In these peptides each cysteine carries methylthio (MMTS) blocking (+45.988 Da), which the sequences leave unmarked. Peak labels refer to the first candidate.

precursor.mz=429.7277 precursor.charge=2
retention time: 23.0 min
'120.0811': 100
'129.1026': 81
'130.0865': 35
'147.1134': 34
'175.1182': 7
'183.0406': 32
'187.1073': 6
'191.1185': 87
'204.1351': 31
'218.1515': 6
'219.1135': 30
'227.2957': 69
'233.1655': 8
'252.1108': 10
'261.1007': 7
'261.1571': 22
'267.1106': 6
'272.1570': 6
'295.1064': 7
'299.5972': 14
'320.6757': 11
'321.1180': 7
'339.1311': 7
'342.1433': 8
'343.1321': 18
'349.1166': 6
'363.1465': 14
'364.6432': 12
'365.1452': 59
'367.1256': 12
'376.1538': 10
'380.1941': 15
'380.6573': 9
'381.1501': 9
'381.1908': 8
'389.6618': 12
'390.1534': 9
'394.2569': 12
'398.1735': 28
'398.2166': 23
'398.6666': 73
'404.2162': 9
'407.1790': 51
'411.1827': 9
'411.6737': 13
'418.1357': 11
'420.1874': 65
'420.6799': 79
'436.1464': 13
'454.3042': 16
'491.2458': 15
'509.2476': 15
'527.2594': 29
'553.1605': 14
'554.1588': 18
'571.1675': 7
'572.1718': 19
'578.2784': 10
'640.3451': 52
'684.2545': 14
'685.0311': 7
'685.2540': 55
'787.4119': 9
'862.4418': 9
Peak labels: immonium F at 120.0811, y1-H2O at 129.1026, y1-NH3 at 130.0865, y1 at 147.1134, a2 at 191.1185, b2 at 219.1135, y2 at 261.1571, y5^2+ at 320.6757, int IEH at 380.1941, int EHN at 381.1501, y3-NH3 at 381.1908, y3 at 398.2166, y4-H2O at 509.2476, y4 at 527.2594, y5 at 640.3451, y6 at 787.4119
Rank 1: AFIEHNK (0.99)
Modifications: none
Calculated mass: 857.4396 Da
Mass error: +1.5 ppm
Cleavages seen: 6 of 6
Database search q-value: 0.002
Neutral mass: 857.441 Da

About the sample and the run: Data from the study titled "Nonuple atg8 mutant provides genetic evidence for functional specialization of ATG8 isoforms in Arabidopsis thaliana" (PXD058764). Organism of origin: Arabidopsis thaliana. Sample details: strain: Col-0; material: seedlings, 7-day-old; extract: streptavidin pull-down of biotinylated proteins, on-bead trypsin digest. Proteolysis was carried out with trypsin. The peptide ions were fragmented by HCD; the mass spectrometer was Orbitrap Exploris 480.